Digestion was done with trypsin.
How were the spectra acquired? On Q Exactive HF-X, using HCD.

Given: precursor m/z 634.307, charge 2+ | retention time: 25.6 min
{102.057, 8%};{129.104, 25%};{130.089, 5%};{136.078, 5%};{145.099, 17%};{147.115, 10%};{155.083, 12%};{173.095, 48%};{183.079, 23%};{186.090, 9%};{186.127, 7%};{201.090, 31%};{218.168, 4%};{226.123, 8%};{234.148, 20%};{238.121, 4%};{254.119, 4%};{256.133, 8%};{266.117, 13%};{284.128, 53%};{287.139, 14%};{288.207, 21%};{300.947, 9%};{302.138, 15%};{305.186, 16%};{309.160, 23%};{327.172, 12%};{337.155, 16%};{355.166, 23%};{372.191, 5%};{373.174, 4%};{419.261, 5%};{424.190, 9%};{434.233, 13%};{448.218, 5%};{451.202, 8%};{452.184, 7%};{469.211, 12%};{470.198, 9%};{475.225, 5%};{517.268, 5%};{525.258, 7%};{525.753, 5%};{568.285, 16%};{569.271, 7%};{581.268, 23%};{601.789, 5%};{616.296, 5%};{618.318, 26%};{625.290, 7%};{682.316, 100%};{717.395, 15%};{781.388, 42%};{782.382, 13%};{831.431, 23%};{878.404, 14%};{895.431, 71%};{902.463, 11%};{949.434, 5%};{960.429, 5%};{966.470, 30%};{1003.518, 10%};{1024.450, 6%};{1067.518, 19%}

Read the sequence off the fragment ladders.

Given a precursor m/z of 634.307 and a charge of 2+, the neutral mass equals 1266.599 Da.

Reading the y ions from the C-terminus, with water plus a proton (19.018) as the start:
y1 147.115: +128.097 = K
y2 234.148: +87.033 = S
y3 305.186: +71.038 = A
y4 434.233: +129.047 = E
y5 581.268: +147.035 = M(+15.99)
y6 682.316: +101.048 = T
y7 781.388: +99.072 = V
y8 895.431: +114.043 = N
y9 966.470: +71.039 = A
y10 1067.518: +101.048 = T
Last y ion to MH+: 200.09 = perhaps A + E (order unknown)

b series, N-terminal end first, starting from the mass of a proton (1.007):
b2 201.090: +200.083 = perhaps A + E (order unknown)
b3 302.138: +101.048 = T
b4 373.174: +71.036 = A

From these steps alone: [200.083 Da]TANVTM[+15.9949]EASK.

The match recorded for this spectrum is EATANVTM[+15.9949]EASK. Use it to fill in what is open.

The gap of 200.083 is EA, calculated 200.080.
The peptide's calculated mass is 1266.576 Da.

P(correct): 0.99
Fragment matches:
- y1 +K, 147.115
- y2 +S, 234.148
- y3 +A, 305.186
- y4 +E, 434.233
- y5 +M[+15.9949], 581.268
- y6 +T, 682.316
- y7 +V, 781.388
- y8 +N, 895.431
- y8++, 448.218
- y9 +A, 966.470
- y10 +T, 1067.518
- b2 +EA, 201.090
- b3 +T, 302.138
- b4 +A, 373.174
- y1-H2O, 129.104
- y1-NH3, 130.089
- y5-CH4SO, 517.268
- y6-CH4SO, 618.318
- y8-CH4SO, 831.431
- y8-NH3, 878.404
- y9-NH3, 949.434
- y9-NH3++, 475.225
- y10-CH4SO, 1003.518
- y10-H2O++, 525.258
- y10-NH3++, 525.753
- b2-H2O, 183.079
- b3-H2O, 284.128
- b4-H2O, 355.166
- b5-H2O, 469.211
- b5-NH3, 470.198
- b6-H2O, 568.285
- a1, 102.057
- a2, 173.095
- internal-AN, 186.090
- internal-TAN, 287.139